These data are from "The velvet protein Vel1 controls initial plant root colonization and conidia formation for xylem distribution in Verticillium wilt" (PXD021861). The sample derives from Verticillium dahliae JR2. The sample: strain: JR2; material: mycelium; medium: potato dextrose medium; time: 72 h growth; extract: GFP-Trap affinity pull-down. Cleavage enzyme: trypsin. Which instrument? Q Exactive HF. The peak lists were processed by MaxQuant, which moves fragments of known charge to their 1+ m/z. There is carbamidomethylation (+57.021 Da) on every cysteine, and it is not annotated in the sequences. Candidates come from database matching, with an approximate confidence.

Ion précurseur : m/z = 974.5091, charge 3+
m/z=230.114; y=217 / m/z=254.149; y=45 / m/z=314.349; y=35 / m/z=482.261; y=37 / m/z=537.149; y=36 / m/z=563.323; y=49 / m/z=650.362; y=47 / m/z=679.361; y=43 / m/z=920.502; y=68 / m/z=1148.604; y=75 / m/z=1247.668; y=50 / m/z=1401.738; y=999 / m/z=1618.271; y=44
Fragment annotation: b12 at 1247.67; b14 +PG at 1401.74
Top candidate: APSATYPLVIFSPGWGNPRLLYGAM(+15.99)AR (0.60)